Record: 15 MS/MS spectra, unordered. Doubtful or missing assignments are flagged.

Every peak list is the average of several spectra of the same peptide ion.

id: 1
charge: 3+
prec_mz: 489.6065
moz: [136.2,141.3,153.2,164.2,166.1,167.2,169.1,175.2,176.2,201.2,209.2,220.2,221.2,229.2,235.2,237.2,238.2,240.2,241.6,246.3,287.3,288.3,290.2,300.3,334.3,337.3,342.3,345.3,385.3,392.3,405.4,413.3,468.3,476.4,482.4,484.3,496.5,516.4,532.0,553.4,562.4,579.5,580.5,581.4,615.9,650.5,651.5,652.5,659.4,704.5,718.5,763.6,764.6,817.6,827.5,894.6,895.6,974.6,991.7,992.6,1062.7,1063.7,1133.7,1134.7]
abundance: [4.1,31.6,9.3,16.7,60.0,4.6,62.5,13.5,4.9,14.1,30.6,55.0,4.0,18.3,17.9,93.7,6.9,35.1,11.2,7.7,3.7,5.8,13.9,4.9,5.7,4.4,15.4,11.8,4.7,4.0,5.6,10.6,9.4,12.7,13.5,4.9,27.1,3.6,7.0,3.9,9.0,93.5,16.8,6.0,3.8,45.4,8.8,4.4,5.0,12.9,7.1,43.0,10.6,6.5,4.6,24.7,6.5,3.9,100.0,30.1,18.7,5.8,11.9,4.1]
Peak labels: y9 991.7, b2 237.2, y5 579.5, y6 650.5, y7 763.6, a2 209.2, y9 M+1 992.6, y9 2+ 496.5, y8 894.6, y10 1062.7, y2-NH3 229.2, y5 M+1 580.5, y5 2+ 290.2, y1 175.2, y4 482.4, b7 704.5, b5 476.4, y11 1133.7, y3 345.3, y7 M+1 764.6, y6 M+1 651.5, y2 246.3, y10 2+ 532.0, y8 M+1 895.6, b8 817.6, y10 M+1 1063.7, b3 334.3, b4 405.4, y11 M+1 1134.7, y9-NH3 974.6, y12 2+ 615.9, b6 2+ 287.3
Assignment: VHPAAPMLAPHVAR
Match confidence: 99%
Runners-up: none close

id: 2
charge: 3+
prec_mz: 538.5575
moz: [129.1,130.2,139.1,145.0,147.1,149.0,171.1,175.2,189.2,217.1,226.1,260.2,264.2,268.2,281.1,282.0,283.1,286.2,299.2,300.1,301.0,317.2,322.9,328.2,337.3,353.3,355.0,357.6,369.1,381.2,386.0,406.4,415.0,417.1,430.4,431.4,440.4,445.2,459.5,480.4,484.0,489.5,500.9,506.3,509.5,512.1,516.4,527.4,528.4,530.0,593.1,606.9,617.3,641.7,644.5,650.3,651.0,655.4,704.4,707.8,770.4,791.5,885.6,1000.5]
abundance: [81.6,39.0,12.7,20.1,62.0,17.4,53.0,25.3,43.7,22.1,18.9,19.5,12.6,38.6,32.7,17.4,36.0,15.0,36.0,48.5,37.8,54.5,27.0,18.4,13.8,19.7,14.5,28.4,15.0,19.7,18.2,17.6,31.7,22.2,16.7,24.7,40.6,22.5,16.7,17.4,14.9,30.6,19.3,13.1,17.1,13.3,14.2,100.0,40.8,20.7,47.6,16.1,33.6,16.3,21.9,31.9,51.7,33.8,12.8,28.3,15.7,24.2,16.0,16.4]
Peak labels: y5 527.4, y1-H2O 129.1, y1 147.1, y3 317.2, b10 2+ or y11-H3PO4 2+ 593.1, a2 189.2, y5 M+1 528.4, y3-H2O 299.2, y6 655.4, y12-H3PO4 2+ 650.3, y13-H3PO4 2+ 707.8, b8-H3PO4 2+ 431.4, b2 217.1, y2 260.2, y9 2+ 500.9, y7 2+ 386.0, b8 2+ 480.4, y4 430.4, y9 1000.5, y11 2+ 641.7, y8 885.6, y7 770.4, precursor-H3PO4 3+ 506.3, y5 2+ 264.2
Assignment: TDDS[+79.9663]DDDDKPLGLK
Match confidence: 99%
Runners-up: none close

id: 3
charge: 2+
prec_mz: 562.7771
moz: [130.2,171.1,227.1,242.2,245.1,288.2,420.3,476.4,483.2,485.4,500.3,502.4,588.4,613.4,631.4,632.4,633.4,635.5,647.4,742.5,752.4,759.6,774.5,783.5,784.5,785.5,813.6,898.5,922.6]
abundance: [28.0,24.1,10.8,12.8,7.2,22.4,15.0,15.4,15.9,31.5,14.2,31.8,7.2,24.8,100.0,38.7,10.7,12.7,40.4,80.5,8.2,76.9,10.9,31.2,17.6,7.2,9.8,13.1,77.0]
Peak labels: y5 631.4, y7 922.6, y6 759.6, y5 M+1 632.4, y4 502.4, y1-NH3 130.2, y5-H2O 613.4, b4-H2O 476.4, y2-H2O 242.2, b6 752.4
Assignment: SDYQEELLK
Match confidence: 99%
Runners-up: none close

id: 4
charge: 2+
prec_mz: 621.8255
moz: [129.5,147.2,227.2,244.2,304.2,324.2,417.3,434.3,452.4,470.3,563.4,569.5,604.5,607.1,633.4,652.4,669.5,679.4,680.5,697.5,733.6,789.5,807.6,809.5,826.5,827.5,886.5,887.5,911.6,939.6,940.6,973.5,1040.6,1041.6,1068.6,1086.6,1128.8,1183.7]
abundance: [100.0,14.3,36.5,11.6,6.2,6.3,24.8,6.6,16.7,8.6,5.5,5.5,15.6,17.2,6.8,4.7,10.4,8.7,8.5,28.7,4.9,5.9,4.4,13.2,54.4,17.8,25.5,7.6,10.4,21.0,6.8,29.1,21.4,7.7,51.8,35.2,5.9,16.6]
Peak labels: b7 826.5, b9 1068.6, y9 1086.6, y8 973.5, b6 697.5, y7 886.5, y3 417.3, a9 1040.6, b8 939.6, b7 M+1 827.5, b7-NH3 809.5, a6 669.5, a8 911.6, b6-H2O 679.4, b8 2+ 470.3, y7 M+1 887.5, b8 M+1 940.6, y2 304.2, y6 789.5
Assignment: RLSPNEELER
Match confidence: 99%
Runners-up: none close

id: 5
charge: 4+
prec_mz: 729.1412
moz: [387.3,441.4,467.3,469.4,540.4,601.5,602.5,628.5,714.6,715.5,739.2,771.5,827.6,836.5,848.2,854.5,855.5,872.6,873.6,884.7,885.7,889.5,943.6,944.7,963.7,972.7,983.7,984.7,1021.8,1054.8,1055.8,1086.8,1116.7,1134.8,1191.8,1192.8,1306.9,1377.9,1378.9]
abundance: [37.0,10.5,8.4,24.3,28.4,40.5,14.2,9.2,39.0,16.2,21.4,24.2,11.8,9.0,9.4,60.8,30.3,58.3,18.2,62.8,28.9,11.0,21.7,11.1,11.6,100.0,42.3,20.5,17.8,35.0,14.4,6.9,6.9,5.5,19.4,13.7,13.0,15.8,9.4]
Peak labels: y8 884.7, b10-H2O 854.5, b10 872.6, y9 983.7, y5 601.5, y6 714.6, y3 387.3, y10 1054.8, b10-H2O M+1 855.5, y8 M+1 885.7, b6 540.4, b5 469.4, b9 771.5, a11 943.6, y14 2+ 739.2, y9 M+1 984.7, y11 1191.8, b10 M+1 873.6, y19 2+ 1021.8, y6 M+1 715.5, y13 1377.9, y10 M+1 1055.8, y5 M+1 602.5, y11 M+1 1192.8, y12 1306.9, y7 827.6, a5 441.4, y13 M+1 1378.9, b12-H2O 1116.7, b12 1134.8
Assignment: RGVGVASSGTVYSTDVADHAVGLLVDVLR
Match confidence: 99%
Runners-up: none close

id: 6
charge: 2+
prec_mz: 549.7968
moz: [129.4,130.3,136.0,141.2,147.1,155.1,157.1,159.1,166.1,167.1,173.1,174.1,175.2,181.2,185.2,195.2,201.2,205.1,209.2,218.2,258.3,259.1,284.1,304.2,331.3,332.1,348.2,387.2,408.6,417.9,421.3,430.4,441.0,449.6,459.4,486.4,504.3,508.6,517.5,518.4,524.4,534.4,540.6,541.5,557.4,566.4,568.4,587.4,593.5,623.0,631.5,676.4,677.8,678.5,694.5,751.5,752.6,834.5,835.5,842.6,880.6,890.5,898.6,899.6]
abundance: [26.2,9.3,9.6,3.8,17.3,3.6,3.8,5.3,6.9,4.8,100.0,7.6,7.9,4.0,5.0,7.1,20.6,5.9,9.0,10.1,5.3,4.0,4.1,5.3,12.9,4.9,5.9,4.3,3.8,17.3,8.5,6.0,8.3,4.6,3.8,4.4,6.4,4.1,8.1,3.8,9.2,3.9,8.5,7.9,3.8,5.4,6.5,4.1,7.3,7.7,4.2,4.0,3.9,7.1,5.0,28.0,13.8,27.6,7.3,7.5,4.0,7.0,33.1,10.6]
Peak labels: a2 173.1, y8 898.6, y7 751.5, b2 201.2, y1 147.1, y7 M+1 752.6, y3 331.3, y8 M+1 899.6, y2 218.2, imm(Y) 136.0, y8-H2O 2+ 441.0, y5 593.5, y4 430.4, b3 348.2, y6 694.5, b4-H2O 387.2, y8-H2O 880.6, y6-H2O 676.4
Assignment: TVM[+15.9949]GTYVIAK
Match confidence: 99%
Runners-up: none close

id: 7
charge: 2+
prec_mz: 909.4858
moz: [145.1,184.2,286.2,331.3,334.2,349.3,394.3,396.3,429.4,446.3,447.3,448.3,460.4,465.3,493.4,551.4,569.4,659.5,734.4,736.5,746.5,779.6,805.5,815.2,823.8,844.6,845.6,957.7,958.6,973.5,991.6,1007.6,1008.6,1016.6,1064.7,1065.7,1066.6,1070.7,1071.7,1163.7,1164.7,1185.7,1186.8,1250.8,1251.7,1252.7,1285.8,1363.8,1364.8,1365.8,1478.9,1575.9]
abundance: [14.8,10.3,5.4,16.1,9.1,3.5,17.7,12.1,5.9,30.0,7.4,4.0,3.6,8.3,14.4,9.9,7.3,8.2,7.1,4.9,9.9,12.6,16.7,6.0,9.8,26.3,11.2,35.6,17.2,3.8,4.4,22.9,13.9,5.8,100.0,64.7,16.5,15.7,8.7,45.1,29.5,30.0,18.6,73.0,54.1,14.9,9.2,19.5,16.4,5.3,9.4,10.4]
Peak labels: y10 1064.7, y12 1250.8, y10 M+1 1065.7, y12 M+1 1251.7, y11 1163.7, y4 446.3, y11 M+1 1164.7, y9 1007.6, y13 1363.8, y13 M+1 1364.8, y3 331.3, a2 145.1, y9 M+1 1008.6, b6-NH3 551.4, y16 2+ 823.8, y4 M+1 447.3, y4-NH3 429.4, b8-H2O 736.5
Assignment: TAAPNLSVGGYEVIDAIK
Match confidence: 90%
Runners-up: none close

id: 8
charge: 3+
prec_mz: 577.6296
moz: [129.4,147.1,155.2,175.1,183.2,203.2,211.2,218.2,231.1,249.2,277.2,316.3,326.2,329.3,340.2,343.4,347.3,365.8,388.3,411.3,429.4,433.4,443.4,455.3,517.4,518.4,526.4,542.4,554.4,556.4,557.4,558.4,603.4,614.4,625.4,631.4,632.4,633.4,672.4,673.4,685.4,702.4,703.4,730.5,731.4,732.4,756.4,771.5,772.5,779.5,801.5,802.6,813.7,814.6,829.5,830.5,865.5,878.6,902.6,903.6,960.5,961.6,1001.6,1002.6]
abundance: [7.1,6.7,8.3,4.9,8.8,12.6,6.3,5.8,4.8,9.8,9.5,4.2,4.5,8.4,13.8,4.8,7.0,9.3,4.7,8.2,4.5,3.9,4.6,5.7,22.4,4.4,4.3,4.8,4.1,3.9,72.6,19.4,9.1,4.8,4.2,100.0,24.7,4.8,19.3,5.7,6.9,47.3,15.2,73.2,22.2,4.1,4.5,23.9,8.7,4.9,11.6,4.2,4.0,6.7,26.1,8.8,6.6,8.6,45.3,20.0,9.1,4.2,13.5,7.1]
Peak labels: b6 631.4, b7 730.5, y5 557.4, a7 702.4, y8 902.6, b8 829.5, b6 M+1 632.4, y7 771.5, b5 517.4, b7 M+1 731.4, y8 M+1 903.6, y5 M+1 558.4, y6 672.4, y9 1001.6, b7 2+ 365.8, b9 960.5, a6 603.4, b8 M+1 830.5, y7 M+1 772.5, y3-H2O 329.3, y9 M+1 1002.6, y3 347.3, y1 147.1, y2 218.2, y6 M+1 673.4, b6-NH3 614.4, b4 388.3, b5 M+1 518.4, b9 M+1 961.6, b6 2+ 316.3
Assignment: RSSGENVVMVDPLEAK
Match confidence: 99%
Runners-up: none close

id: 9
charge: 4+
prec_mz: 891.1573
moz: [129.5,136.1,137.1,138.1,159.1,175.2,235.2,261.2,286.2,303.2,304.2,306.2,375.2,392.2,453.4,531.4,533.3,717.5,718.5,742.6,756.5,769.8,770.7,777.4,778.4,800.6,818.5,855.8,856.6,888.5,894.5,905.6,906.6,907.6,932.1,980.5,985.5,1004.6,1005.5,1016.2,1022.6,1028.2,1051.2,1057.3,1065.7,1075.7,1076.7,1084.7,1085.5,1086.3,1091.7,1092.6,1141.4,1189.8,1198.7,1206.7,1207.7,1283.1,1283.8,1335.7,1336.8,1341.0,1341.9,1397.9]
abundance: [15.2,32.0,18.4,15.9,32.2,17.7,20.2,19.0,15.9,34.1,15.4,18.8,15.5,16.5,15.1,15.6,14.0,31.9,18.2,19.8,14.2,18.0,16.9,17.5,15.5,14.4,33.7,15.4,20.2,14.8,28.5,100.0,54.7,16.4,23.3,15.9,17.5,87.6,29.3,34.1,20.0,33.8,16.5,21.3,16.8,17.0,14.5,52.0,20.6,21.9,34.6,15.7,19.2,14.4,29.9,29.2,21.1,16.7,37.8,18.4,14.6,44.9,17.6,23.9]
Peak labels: y8 905.6, y9 1004.6, y8 M+1 906.6, y19 2+ 1084.7, y24 2+ 1341.0, y23 2+ 1283.8, y10 1091.7, y2 303.2, y18 2+ 1016.2, y28 3+ 1028.2, y7 818.5, b2 159.1, y6 717.5, y21 2+ 1198.7, y9 M+1 1005.5, y11 1206.7, y24 3+ 894.5, y25 2+ 1397.9, y30 3+ 1086.3, y29 3+ 1057.3, y11 M+1 1207.7, b3 306.2, y12 1335.7, y6 M+1 718.5, y2-NH3 286.2, y10 M+1 1092.6, y4 531.4, b4-H2O 375.2, y8 2+ 453.4, y8-NH3 888.5, y12 M+1 1336.8, b16-H2O 2+ or y7-H2O 800.6, b6-H2O 533.3
Assignment: SAFSSAGC[+57.0215]LDGLNIHSN[+0.9840]EFAFEDSVSTGEIDRK
Match confidence: 55%
Runners-up: SAFSSAGC[+57.0215]LDGLN[+0.9840]IHSNEFAFEDSVSTGEIDRK (45%)
These differ only in where the modification sits.

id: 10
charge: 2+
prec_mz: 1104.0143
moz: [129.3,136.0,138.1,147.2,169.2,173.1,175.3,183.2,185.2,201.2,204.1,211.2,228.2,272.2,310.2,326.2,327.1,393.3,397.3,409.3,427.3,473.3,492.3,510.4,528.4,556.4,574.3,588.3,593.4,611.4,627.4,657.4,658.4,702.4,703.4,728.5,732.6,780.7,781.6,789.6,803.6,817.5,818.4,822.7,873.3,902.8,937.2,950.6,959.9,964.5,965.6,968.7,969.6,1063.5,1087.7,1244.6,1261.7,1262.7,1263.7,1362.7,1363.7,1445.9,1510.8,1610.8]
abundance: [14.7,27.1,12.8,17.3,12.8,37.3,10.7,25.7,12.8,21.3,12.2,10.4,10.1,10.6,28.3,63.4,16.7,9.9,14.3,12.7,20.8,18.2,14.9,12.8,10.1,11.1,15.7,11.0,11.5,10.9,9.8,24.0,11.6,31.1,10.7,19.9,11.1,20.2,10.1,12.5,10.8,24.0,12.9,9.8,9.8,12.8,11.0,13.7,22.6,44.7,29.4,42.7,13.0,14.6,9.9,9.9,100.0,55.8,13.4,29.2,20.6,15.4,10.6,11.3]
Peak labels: y10 1261.7, y10 M+1 1262.7, y7 964.5, y16 2+ 968.7, a2 173.1, y5 702.4, y7 M+1 965.6, y11 1362.7, y2 310.2, imm(Y) 136.0, b2-H2O 183.2, y6 or a8 817.5, b2 201.2, y11 M+1 1363.7, y3 473.3, y1 147.2, y1-H2O 129.3, y8 1063.5, y13 1610.8, y4 588.3, y5 M+1 703.4, b3 272.2, y10-NH3 1244.6
Assignment: SLAPLDTM[+15.9949]TPTVFDNDYYK
Match confidence: 99%
Runners-up: none close

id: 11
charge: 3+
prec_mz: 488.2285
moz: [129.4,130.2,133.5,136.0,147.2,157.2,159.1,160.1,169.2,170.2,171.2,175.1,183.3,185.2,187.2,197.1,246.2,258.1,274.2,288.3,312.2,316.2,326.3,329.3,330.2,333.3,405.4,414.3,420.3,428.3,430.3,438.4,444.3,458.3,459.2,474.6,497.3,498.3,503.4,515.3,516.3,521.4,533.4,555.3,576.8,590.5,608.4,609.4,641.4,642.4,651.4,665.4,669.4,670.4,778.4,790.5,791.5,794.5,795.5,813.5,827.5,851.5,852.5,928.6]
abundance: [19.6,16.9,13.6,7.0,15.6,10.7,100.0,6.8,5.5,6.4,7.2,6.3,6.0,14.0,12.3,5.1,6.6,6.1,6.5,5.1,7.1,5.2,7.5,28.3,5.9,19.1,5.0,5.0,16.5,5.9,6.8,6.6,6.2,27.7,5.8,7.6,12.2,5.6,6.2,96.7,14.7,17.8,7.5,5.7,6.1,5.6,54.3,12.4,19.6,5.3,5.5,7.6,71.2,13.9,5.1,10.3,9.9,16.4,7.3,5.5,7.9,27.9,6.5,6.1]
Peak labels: imm(W) 159.1, b5 515.3, b7 669.4, y5 608.4, b3 329.3, y7 851.5, b4 458.3, y2 333.3, y4 521.4, y3 420.3, y6 794.5, y1 147.2, b5 M+1 516.3, b7 M+1 670.4, y5 M+1 609.4, b5-H2O 497.3, y6 M+1 795.5, b3-NH3 312.2, a4 430.3, y7 M+1 852.5, b8 2+ 428.3, b4 M+1 459.2, y5-H2O 590.5, b7-H2O 651.4, y2-NH3 316.2
Assignment: RGDEGPGWSTSWK
Match confidence: 99%
Runners-up: none close

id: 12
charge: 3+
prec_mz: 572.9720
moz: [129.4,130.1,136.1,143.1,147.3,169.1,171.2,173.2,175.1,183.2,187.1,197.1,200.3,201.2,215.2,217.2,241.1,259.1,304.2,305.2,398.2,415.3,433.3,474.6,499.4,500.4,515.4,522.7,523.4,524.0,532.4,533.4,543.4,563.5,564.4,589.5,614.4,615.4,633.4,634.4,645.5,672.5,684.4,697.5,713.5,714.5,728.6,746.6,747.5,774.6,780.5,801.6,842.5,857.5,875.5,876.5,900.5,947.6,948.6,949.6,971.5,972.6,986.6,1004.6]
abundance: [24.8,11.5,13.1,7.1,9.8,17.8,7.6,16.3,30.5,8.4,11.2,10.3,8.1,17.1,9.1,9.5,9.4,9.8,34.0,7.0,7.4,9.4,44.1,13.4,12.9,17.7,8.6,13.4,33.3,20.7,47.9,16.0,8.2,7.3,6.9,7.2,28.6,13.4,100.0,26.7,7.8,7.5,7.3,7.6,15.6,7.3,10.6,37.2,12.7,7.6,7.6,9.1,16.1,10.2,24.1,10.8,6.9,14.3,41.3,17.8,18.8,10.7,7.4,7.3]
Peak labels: y5 633.4, y4 532.4, y3 433.3, y6 746.6, y2 304.2, y1 175.1, b6 614.4, y5 M+1 634.4, y7 875.5, b9 971.5, b8 842.5, y4 M+1 533.4, b7 713.5, b6 M+1 615.4, b5 499.4, y6 M+1 747.5, y7 M+1 876.5, b9 M+1 972.6, y7-H2O 857.5, y3 2+ 217.2, y3-H2O 415.3, y4-NH3 515.4, b2 171.2, y8-H2O 986.6, y8 1004.6, b7 M+1 714.5, a2 143.1
Assignment: VAKTVDVEELTVEER
Match confidence: 99%
Runners-up: none close

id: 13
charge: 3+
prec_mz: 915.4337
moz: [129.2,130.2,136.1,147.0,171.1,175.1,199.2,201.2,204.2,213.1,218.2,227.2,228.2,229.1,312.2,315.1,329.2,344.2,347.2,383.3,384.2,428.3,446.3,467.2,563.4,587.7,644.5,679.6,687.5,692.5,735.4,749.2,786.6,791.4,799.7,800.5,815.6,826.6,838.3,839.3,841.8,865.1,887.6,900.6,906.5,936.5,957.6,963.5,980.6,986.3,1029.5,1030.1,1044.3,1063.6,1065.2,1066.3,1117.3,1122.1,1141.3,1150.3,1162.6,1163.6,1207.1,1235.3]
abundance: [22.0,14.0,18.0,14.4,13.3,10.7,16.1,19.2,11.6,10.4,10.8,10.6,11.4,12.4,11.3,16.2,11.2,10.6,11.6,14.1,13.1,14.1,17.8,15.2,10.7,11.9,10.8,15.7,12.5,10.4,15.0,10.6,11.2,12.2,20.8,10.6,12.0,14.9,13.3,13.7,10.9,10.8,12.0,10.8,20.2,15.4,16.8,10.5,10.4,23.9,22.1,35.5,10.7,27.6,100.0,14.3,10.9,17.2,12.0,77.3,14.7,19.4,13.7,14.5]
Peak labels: y21 2+ 1065.2, y23 2+ or b24 2+ 1150.3, b12-H2O 1063.6, y19 2+ 986.3, y20 2+ 1029.5, y1-H2O 129.2, y11 1163.6, y2-NH3 201.2, imm(Y) 136.1, y4 or b5 446.3, y18 2+ 957.6, b4-H2O 315.1, y7 735.4, y25 2+ 1235.3, y1 147.0, b5-H2O or y4-H2O 428.3, b8 687.5, b17 2+ 791.4, y3 347.2, y3-H2O 329.2, y2 218.2
Assignment: TSSGLGIASGYSGMVGRPDTDASMVEAK
Match confidence: 90%
Runners-up: none close

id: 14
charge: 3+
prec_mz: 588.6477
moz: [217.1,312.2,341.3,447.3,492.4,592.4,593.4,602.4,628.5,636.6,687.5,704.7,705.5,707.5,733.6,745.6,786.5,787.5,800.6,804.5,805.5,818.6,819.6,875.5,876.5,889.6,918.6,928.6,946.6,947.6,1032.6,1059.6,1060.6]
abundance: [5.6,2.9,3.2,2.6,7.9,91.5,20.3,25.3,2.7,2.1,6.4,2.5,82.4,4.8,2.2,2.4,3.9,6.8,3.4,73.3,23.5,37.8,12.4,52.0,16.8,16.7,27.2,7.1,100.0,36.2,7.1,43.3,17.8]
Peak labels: b9 946.6, y6 592.4, y7 705.5, b7 or y16 2+ 804.5, b8 875.5, b10 1059.6, y8 818.6, b9 M+1 947.6, a9 918.6, b5 602.4, y6 M+1 593.4, b10 M+1 1060.6, b8 M+1 876.5, y9 889.6, y8 M+1 819.6, b9-H2O 928.6, b7-NH3 787.5, y7-H2O 687.5, y2-NH3 217.1, b7-H2O 786.5, b12-H2O 2+ 628.5
Assignment: RGLFQSDAALITDAASK
Match confidence: 90%
Runners-up: none close

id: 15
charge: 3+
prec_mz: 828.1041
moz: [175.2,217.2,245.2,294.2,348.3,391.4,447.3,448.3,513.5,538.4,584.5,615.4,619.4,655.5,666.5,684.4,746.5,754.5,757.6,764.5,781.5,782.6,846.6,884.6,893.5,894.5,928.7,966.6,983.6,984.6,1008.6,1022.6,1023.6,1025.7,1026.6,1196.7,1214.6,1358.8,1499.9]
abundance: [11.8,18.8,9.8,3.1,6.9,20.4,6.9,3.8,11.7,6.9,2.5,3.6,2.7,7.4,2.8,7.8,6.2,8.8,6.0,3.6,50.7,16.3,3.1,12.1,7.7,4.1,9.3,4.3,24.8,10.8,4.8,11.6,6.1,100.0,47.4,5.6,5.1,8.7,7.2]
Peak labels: y9 1025.7, y7 781.5, y9 M+1 1026.6, b9 983.6, y7 2+ 391.4, y7 M+1 782.6, b8 884.6, y1 175.2, y9 2+ 513.5, b9 M+1 984.6, y8 928.7, b12 1358.8, y13 1499.9, a7 757.6, y9-NH3 1008.6, b9-NH3 966.6, y7-NH3 764.5, y2-H2O 294.2
Assignment: TKPEDLTVVPDYVPFPTTVAHR
Match confidence: 90%
Runners-up: none close

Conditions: In terms of species, the sample is from Zea mays. Fragment ions were generated by HCD. Expect fragment mass errors of up to 0.5 m/z.